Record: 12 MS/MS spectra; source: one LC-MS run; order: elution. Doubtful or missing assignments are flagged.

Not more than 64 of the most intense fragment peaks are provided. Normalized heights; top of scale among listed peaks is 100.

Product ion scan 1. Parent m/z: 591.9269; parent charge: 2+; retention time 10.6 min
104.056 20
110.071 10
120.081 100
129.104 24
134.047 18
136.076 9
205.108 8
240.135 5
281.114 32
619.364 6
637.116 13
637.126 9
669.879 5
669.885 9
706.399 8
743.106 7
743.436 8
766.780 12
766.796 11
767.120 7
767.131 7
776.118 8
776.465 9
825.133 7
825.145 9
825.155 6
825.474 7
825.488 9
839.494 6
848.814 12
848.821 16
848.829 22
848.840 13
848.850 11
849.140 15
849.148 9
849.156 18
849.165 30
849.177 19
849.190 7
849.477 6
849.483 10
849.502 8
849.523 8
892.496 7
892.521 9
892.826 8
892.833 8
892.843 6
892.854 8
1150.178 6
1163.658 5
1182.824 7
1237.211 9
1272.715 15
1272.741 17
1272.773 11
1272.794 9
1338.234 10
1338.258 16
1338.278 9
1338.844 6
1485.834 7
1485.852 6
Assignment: unidentified

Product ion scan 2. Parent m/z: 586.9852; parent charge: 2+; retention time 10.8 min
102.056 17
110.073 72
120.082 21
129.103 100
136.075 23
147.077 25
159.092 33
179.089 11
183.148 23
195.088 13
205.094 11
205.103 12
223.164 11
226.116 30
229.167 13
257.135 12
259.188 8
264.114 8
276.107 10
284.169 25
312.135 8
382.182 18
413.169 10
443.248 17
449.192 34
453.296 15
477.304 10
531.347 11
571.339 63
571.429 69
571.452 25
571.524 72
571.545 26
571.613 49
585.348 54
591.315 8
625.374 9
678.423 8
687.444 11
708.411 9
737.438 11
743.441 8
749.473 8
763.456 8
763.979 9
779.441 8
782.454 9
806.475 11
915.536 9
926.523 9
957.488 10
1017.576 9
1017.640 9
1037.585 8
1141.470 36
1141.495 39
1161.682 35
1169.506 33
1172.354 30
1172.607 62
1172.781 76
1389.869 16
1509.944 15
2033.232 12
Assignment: no reliable match

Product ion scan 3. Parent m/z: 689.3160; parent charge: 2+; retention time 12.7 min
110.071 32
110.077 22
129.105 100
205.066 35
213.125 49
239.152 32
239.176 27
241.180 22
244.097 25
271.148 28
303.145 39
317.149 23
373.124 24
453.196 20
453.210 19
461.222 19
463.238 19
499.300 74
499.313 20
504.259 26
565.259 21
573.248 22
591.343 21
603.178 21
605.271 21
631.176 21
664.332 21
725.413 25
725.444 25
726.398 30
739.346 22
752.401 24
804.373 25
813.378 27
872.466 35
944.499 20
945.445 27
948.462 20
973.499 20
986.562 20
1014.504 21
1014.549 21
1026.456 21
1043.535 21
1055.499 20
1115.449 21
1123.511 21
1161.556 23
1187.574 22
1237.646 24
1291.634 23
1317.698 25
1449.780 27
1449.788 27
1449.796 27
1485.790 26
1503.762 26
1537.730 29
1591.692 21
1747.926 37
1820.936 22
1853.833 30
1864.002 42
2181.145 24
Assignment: none found

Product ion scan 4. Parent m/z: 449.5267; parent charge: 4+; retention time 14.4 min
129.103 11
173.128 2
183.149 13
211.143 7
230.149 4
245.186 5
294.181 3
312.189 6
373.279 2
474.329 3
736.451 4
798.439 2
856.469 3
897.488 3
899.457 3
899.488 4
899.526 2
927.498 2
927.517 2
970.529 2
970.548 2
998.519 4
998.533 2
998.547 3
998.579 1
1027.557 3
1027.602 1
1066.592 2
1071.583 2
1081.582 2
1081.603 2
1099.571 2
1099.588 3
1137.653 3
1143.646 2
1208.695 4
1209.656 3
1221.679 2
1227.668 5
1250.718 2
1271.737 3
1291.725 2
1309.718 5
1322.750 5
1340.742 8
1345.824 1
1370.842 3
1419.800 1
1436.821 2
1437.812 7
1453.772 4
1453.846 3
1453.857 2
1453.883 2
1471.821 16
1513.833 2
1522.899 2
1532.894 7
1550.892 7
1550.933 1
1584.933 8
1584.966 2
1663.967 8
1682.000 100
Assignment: IPITVKDRAGQAATKLL [98%]
Explained intensity: 56%
Stretches of unproven order: I3-V5, D7-A12
Peak labels:
mz,ion
183.149,a2+
211.143,b2+
230.149,int. TK
245.186,y2+
294.181,int. PIT-H2O
312.189,int. PIT
373.279,y3+
474.329,y4+
1143.646,y11+
1250.718,b12+
1271.737,y12+
1453.846,y14-H2O+
1522.899,a15+
1532.894,b15-H2O+
1550.892,b15+
1584.933,y15+
1663.967,b16+
1682.000,y16+

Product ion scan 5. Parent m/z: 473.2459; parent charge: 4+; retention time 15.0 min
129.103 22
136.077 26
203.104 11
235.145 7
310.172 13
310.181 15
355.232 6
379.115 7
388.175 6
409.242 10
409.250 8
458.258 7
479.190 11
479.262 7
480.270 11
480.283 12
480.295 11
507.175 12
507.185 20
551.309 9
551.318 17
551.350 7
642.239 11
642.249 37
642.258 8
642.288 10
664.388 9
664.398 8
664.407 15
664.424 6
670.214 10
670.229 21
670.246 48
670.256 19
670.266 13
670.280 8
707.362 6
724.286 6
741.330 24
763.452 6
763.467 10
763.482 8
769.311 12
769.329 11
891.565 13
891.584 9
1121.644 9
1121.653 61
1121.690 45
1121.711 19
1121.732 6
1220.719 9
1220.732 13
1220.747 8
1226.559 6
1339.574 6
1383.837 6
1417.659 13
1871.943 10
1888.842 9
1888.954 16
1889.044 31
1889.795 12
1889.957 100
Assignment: not identified

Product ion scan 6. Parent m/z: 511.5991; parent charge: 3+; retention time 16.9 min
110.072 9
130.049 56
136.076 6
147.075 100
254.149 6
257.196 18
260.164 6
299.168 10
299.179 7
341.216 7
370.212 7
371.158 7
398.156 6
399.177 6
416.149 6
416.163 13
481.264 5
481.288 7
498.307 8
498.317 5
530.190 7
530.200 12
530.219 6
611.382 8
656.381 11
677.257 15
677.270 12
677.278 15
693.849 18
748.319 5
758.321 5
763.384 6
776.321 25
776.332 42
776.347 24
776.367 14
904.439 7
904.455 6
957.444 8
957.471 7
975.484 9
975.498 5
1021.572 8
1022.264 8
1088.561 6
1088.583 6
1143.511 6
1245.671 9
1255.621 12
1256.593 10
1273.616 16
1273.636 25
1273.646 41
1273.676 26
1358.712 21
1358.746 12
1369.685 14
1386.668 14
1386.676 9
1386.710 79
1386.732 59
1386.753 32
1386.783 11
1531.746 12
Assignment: YDHNFVKAINAIQ [98%]
Explained intensity: 46%
Stretches of unproven order: Y1-H3, N10-A11
Peak labels:
mz,ion
110.072,imm H
130.049,y1-NH3+
136.076,imm Y
147.075,y1+
260.164,y2+
370.212,int. AINA
399.177,int. HNF
416.163,b3+
530.200,b4+
677.270,b5+
693.849,b12++
758.321,b6-H2O+
776.332,b6+
904.439,b7+
957.471,b8-H2O+
975.484,b8+
1088.561,b9+
1255.621,b11-H2O+
1256.593,b11-NH3+
1273.636,b11+
1369.685,b12-NH3+
1386.710,b12+

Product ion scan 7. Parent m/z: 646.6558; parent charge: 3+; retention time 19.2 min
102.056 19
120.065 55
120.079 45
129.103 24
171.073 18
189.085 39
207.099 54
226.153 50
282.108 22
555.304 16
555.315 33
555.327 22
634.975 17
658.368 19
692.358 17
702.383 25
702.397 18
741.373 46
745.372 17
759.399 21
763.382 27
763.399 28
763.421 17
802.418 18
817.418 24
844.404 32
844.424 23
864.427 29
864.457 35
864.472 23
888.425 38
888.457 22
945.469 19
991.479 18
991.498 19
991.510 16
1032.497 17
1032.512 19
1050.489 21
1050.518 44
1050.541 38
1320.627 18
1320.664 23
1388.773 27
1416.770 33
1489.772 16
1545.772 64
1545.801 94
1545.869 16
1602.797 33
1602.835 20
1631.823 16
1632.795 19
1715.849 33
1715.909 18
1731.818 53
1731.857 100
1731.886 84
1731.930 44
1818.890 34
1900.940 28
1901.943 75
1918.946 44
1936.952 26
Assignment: ADPKSELFGETARSIEST [99%]
Explained intensity: 34%
Stretches of unproven order: A1-L7, R13-S14
Peak labels:
mz,ion
102.056,y1-H2O+
120.065,y1+
120.079,imm F
189.085,y2-H2O+
207.099,y2+
555.315,int. PKSEL
692.358,y6+
702.383,int. PKSELF
741.373,b7+
745.372,b14++
763.399,y7+
864.457,y8+
888.457,b8+
945.469,b9+
1032.497,y10-H2O+
1050.518,y10+
1602.797,b15+
1731.857,b16+
1818.890,b17+

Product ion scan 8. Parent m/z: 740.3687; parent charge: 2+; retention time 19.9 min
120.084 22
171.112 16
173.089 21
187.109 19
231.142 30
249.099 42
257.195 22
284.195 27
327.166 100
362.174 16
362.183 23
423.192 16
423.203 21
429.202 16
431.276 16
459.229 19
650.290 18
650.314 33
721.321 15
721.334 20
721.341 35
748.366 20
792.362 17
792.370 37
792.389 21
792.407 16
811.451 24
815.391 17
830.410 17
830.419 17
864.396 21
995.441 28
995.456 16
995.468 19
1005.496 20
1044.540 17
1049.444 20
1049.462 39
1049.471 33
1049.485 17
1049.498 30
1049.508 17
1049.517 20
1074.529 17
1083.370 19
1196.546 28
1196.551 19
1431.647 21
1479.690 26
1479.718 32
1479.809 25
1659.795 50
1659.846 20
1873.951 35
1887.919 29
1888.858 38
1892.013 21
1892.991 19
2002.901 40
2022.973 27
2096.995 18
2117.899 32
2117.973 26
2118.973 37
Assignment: IGIFGQDEDVTSKA [70%]
Peak labels:
mz,ion
171.112,b2+
284.195,b3+
864.396,y8+
1049.471,y10+
1074.529,b10+
1196.546,y11+

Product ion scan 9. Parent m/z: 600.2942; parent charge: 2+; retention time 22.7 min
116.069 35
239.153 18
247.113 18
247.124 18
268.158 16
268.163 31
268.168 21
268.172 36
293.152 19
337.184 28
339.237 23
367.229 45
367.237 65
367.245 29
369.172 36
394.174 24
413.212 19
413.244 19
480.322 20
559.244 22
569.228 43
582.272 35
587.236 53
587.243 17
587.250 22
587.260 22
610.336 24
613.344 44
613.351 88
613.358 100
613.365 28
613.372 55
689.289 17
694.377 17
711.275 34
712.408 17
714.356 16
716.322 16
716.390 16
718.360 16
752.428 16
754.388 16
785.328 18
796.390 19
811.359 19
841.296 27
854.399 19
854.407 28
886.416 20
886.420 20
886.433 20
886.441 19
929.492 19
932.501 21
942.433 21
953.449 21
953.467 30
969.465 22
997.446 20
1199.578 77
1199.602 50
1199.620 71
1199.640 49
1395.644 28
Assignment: no peptide assigned

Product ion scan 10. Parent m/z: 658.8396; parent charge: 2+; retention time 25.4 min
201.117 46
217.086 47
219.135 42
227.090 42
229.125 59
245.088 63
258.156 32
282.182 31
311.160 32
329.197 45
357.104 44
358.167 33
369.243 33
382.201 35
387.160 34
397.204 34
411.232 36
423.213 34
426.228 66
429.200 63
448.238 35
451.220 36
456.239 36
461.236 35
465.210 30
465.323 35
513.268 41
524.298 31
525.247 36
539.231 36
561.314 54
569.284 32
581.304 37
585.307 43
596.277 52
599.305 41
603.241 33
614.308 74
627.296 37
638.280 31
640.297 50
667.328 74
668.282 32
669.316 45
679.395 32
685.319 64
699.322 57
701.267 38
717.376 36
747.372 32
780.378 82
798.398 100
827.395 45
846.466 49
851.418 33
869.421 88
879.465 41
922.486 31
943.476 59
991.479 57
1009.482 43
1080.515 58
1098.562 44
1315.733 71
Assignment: EDIANAALAASAVT [90%]
Explained intensity: 28%
Stretches of unproven order: E1-I3, N5-A7, A10-A12, V13-T14
Peak labels:
mz,ion
217.086,a2+
219.135,y2+
358.167,b3+
429.200,b4+
448.238,y5+
596.277,b6-H2O+
668.282,b7-NH3+
685.319,b7+
780.378,b8-H2O+
798.398,b8+
851.418,b9-H2O+
869.421,b9+
1009.482,b11-H2O+
1080.515,b12-H2O+
1098.562,b12+

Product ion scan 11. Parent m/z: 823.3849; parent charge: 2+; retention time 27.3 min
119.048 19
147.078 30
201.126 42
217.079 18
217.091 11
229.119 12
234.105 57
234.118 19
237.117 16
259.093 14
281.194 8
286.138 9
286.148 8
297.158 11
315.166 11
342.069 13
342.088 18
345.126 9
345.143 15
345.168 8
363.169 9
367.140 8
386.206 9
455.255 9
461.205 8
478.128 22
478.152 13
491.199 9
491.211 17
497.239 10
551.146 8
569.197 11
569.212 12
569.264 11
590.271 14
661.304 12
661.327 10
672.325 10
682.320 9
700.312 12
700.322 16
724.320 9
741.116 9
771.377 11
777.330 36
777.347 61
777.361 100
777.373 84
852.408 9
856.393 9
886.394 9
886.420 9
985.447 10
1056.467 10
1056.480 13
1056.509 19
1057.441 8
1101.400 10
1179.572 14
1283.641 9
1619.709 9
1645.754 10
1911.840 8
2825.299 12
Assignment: DLEGDGLADVAVGAESQ [99%]
Explained intensity: 27%
Stretches of unproven order: D1-L2, E3-L7, A8-D9, G13-E15
Peak labels:
mz,ion
147.078,y1+
201.126,a2+
217.079,y2-NH3+
229.119,b2+
234.105,y2+
286.138,int. DGL
345.143,y3-H2O+
491.211,y5+
569.212,b6-H2O+
590.271,y6+
661.304,y7+
700.312,b7+
886.394,b9+
985.447,b10+
1056.480,b11+
1645.754,precursor+

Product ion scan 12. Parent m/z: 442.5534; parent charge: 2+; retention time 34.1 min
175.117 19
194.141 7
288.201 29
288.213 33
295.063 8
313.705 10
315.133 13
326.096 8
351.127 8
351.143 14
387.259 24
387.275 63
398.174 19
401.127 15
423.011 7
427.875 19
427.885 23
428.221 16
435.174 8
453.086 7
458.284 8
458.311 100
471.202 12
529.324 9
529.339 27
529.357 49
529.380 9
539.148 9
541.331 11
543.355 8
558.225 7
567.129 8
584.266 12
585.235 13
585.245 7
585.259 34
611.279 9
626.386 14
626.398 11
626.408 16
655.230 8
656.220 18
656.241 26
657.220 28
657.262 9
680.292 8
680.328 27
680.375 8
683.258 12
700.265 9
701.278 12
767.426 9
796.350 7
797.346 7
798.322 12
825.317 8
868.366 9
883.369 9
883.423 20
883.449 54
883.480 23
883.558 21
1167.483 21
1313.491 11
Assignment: unassigned

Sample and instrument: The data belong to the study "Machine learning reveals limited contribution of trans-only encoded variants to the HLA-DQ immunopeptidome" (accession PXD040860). Derived from Homo sapiens. No protease digestion was performed before the peptides were measured. Instrument of acquisition: TripleTOF 5600.